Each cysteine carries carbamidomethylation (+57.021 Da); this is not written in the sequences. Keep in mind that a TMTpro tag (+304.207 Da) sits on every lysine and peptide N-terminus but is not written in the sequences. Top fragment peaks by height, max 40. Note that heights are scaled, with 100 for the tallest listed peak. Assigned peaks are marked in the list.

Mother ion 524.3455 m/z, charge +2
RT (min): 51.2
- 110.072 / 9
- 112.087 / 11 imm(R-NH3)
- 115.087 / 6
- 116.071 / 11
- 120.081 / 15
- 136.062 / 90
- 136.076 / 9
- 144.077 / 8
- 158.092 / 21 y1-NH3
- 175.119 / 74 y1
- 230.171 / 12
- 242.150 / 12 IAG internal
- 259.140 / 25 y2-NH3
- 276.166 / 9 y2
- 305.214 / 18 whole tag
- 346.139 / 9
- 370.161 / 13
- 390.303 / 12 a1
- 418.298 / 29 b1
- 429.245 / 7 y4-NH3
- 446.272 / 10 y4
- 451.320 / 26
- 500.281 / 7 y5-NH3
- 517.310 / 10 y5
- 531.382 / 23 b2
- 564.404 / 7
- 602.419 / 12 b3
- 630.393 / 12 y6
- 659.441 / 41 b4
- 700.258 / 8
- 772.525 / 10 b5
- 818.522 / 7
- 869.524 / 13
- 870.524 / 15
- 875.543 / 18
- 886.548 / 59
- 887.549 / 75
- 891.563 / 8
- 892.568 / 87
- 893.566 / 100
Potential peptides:
- LIAGLTR 45%
- LLAGLTR 45%
- ILAIGTR 10%
Observed mass: 1046.676 Da

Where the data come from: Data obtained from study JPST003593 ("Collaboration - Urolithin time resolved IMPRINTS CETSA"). Species sampled: Homo sapiens. Sample details: strain: HEK293; material: cells; fraction: 2. Protease used: trypsin. Instrument: Q Exactive; fragmentation: HCD.